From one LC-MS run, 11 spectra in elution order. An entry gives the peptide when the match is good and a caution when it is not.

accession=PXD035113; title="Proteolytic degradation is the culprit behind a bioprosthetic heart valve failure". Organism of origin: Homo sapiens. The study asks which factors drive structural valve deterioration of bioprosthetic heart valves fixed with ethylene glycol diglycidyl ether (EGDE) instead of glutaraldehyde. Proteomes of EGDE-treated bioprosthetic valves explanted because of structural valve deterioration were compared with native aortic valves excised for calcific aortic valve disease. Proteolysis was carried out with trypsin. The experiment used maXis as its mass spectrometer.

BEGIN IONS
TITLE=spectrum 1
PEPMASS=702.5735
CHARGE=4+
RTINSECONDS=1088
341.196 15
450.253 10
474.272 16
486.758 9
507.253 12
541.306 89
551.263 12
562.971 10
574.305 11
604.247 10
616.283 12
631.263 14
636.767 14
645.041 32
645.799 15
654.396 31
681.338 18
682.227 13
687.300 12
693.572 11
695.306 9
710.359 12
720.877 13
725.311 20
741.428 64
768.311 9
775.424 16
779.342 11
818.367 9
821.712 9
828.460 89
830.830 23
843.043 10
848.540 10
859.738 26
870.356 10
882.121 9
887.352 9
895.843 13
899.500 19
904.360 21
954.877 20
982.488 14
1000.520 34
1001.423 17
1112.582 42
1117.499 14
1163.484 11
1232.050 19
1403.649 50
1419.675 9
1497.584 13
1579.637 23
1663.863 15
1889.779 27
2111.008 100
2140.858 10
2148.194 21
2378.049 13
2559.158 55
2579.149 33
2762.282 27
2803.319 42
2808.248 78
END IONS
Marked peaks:
y3	341.196
y5	541.306
y6	654.396
y7	741.428
y8	828.460
y9	899.500
y9++	450.253
y23+++	859.738
b10++	551.263
b12++	695.306
b15++	904.360
b16++	954.877
y17-NH3	1889.779
y22-NH3++	1232.050
y23-H2O	2559.158
b14-H2O++	830.830
b15-NH3++	895.843
What it could be: {"FT[-18.0106]PTETNKAEQC[+57.0215]C[+57.0215]EETASSISLHGK": "10%", "FTPT[-18.0106]ETNKAEQC[+57.0215]C[+57.0215]EETASSISLHGK": "10%", "FTPTET[-18.0106]NKAEQC[+57.0215]C[+57.0215]EETASSISLHGK": "10%", "FTPTE[-18.0106]TNKAEQC[+57.0215]C[+57.0215]EETASSISLHGK": "5%"}
Neutral mass: 2806.265 Da

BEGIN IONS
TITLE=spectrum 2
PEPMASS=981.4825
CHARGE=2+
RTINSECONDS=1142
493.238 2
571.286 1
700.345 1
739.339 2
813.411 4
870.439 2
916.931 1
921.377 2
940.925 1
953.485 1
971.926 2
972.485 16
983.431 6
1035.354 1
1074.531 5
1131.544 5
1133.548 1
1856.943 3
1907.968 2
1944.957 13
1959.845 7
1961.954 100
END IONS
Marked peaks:
y9	1074.531
b4-H2O	493.238
b7-H2O	870.439
p-H2O++	972.485
p	1961.954
What it could be: {"[+57.0215]-EPQVYTLPPSREEMTK": "25%", "E[+57.0215]PQVYTLPPSREEMTK": "5%"}
Neutral mass: 1960.950 Da

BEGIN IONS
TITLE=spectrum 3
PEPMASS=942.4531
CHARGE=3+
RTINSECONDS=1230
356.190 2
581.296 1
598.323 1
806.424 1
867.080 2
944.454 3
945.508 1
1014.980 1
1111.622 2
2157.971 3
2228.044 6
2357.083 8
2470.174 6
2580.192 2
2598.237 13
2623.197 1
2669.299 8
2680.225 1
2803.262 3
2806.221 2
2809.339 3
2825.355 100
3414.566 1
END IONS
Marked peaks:
y10	1111.622
y14++	806.424
y17++	1014.980
y19	2228.044
y20	2357.083
y21	2470.174
y22	2598.237
y23	2669.299
b3	356.190
b5	598.323
y22-H2O	2580.192
b5-NH3	581.296
p	2825.355
What it could be: {"[+57.0215]-VAQLEAQC[+57.0215]QEPC[+57.0215]KDTVQIHDITGK": "35%"}
Neutral mass: 2824.337 Da

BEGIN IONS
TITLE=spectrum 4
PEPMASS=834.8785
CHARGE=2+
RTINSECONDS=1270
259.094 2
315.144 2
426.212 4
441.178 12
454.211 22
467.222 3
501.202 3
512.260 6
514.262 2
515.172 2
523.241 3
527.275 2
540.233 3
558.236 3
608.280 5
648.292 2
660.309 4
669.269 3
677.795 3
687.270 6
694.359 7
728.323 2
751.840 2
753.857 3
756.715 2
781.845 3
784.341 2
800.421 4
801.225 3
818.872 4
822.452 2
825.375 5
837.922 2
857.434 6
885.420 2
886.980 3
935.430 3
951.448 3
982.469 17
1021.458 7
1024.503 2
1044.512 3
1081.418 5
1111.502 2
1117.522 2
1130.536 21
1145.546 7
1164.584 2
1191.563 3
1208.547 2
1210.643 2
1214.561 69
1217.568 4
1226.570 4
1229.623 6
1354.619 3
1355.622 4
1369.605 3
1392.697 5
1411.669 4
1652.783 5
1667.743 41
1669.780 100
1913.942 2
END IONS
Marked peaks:
y5	660.309
y7	885.420
y8	982.469
y9	1111.502
y11	1354.619
y11++	677.795
b2	315.144
b4	558.236
b5	687.270
b6	784.341
y10-H2O	1208.547
b5-H2O	669.269
y11 13C	1355.622
What it could be: {"WQQDEPPQSPWDR": "35%"}
Neutral mass: 1667.742 Da

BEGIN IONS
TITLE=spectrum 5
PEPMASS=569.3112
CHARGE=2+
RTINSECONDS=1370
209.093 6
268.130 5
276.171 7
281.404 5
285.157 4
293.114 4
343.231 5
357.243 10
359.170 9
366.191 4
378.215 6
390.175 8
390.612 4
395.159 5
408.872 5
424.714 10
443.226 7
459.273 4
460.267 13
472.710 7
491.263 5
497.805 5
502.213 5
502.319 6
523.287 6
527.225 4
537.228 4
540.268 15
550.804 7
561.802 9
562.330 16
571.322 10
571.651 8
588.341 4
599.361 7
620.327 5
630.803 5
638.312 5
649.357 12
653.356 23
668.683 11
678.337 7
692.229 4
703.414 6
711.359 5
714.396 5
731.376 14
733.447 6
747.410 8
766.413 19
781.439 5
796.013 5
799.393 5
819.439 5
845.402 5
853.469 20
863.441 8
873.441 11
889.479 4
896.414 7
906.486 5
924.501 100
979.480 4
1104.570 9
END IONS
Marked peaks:
y4	540.268
y5	653.356
y7	853.469
y8	924.501
b3	285.157
y8-H2O	906.486
b3-NH3	268.130
b8-NH3	873.441
What it could be: {"NVASLIYETK": "75%"}
Neutral mass: 1136.608 Da

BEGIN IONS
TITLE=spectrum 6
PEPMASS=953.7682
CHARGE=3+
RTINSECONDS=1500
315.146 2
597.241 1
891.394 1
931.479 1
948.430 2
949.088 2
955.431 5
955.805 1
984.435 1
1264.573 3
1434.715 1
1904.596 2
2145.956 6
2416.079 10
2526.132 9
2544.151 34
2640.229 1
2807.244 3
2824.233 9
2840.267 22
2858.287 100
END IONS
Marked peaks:
y11	1434.715
y17	2145.956
y20	2416.079
b2	315.146
b8	948.430
y21-NH3++	1264.573
b5-H2O	597.241
What it could be: {"WQEGNVFSC[+57.0215]SVMHEALHNH[+57.0215]YTQK": "10%", "WQEGNVFSC[+57.0215]SVMHEALH[+57.0215]NHYTQK": "10%", "WQEGNVFSC[+57.0215]SVMH[+57.0215]EALHNHYTQK": "10%"}
Neutral mass: 2858.283 Da

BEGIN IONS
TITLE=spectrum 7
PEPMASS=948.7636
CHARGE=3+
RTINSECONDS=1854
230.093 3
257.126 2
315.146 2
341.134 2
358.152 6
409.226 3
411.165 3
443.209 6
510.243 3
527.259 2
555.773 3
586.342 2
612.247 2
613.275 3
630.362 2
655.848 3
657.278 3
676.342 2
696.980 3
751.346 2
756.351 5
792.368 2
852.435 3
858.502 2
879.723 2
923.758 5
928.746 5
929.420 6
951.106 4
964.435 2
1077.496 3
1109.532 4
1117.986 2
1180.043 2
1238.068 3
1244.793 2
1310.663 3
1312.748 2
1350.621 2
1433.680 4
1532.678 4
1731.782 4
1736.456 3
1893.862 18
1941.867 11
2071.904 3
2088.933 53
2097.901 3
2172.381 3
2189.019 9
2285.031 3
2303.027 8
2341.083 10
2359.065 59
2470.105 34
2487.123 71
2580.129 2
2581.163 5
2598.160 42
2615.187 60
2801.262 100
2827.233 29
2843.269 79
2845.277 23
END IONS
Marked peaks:
y5	676.342
y16	1941.867
y17	2088.933
y20	2359.065
y20++	1180.043
y21	2487.123
y22	2615.187
b1	230.093
b2	358.152
b5	657.278
b6	756.351
y17-NH3	2071.904
y19-NH3	2285.031
y20-H2O	2341.083
y21-NH3	2470.105
y22-NH3	2598.160
QQ internal	257.126
What it could be: {"[+43.0058]-WQQGNVFSC[+57.0215]SVMHEALHNHYTQK": "40%"}
Neutral mass: 2843.269 Da

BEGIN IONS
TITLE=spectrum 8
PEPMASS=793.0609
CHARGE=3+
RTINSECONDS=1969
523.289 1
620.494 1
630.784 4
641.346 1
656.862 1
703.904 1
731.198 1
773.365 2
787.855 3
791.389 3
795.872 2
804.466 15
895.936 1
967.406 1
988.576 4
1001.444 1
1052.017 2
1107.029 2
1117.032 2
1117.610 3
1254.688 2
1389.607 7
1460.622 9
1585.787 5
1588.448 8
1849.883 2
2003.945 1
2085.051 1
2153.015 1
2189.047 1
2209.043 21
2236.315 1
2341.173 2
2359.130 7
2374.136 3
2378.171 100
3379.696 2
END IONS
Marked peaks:
y4	523.289
y7	804.466
y9	988.576
y10	1117.610
y11	1254.688
b8	967.406
b11++	630.784
b12	1389.607
b13	1460.622
b19++	1052.017
b20-H2O++	1107.029
What it could be: {"[+26.0157]-KGETFSC[+57.0215]MVGHEALPLAFTQK": "30%"}
Neutral mass: 2376.161 Da

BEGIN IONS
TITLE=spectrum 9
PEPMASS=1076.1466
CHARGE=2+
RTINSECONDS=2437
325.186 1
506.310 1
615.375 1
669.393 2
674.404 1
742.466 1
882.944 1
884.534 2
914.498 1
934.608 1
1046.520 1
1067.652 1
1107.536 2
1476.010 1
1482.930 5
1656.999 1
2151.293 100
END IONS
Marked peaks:
y8	884.534
y13	1482.930
b6	669.393
b12-NH3++	674.404
p-NH3++	1067.652
p	2151.293
What it could be: {"[+57.0215]-LNLVATPLFLKPGIPYPIK": "35%"}
Neutral mass: 2150.279 Da

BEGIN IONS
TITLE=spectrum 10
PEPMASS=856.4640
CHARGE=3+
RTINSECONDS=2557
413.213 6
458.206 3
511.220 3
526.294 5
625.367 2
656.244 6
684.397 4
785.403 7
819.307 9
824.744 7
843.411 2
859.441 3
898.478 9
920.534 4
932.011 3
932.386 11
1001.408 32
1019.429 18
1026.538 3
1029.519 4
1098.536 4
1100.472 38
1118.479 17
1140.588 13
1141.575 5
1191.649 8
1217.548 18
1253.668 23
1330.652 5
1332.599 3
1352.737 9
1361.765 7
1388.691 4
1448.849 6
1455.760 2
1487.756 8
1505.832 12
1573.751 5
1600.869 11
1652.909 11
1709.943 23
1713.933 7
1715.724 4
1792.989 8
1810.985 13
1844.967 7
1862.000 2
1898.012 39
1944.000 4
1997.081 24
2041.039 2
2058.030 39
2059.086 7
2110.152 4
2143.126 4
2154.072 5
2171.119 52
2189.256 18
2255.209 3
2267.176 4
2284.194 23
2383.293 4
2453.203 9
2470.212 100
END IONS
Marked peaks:
y6	684.397
y8	920.534
y13	1361.765
y14	1448.849
y15	1505.832
y16	1652.909
y17	1709.943
y18	1810.985
y19	1898.012
y20	1997.081
y21	2110.152
b23	2284.194
y18-H2O	1792.989
b23-NH3	2267.176
What it could be: {"NDDLIVSTGFGSGLATVHVTTVVHK": "90%"}
Theoretical neutral mass: 2566.3391 Da
Intensity explained: 24%
Source protein: Complement C5 (C5, P01031)
Neutral mass: 2566.370 Da

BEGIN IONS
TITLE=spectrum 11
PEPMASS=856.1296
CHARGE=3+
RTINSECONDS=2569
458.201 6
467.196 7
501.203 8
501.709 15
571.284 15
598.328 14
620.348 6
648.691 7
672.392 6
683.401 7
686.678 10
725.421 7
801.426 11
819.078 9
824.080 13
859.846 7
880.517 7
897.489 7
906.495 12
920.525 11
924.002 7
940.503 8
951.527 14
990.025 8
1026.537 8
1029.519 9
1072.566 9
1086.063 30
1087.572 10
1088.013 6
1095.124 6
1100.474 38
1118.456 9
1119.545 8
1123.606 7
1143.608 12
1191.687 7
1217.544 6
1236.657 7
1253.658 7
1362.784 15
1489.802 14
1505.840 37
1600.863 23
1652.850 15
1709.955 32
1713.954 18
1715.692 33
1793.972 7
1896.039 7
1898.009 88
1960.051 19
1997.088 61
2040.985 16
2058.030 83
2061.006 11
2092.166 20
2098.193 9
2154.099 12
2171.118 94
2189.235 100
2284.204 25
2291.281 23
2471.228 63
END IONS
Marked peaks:
y9	880.517
y10	951.527
y18	1896.039
y20	2092.166
y21	2189.235
y21++	1095.124
What it could be: {"EFTPPVQAAYQK[+57.0215]VVAGVANALAHK": "25%"}
Neutral mass: 2565.367 Da